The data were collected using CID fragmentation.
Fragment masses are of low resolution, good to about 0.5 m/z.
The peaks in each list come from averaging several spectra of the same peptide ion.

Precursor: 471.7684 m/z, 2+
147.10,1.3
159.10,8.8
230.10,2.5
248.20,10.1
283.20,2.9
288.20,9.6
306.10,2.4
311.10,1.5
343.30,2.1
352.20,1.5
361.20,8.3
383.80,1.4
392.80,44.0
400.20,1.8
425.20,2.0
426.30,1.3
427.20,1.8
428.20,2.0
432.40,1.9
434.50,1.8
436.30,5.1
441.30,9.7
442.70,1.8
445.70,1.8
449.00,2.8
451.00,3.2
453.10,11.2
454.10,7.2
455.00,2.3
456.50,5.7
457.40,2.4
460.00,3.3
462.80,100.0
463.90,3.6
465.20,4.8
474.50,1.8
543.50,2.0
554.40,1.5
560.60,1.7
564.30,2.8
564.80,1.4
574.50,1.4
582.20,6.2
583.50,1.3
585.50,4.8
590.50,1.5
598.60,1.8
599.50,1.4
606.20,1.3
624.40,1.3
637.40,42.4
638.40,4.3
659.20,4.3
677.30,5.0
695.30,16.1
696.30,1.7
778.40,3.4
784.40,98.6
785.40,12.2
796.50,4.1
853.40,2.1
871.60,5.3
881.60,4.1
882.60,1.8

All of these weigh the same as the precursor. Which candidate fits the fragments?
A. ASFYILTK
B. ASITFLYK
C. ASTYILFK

Candidate A. Matched fragment ions of the b and y series: 14 for A, 7 for B and 7 for C.

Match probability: 0.99
Matched peaks:
- 159.10: b2
- 230.10: y2-H2O
- 248.20: y2
- 288.20: b3-H2O
- 306.10: b3
- 343.30: y3-H2O
- 361.20: y3
- 392.80: y6++
- 436.30: y7++
- 441.30: a4
- 462.80: parent-H2O++
- 564.30: b5-H2O
- 582.20: b5
- 637.40: y5
- 638.40: y5 isotope
- 677.30: b6-H2O
- 695.30: b6
- 696.30: b6 isotope
- 778.40: b7-H2O
- 784.40: y6
- 785.40: y6 isotope
- 796.50: b7
- 853.40: y7-H2O
- 871.60: y7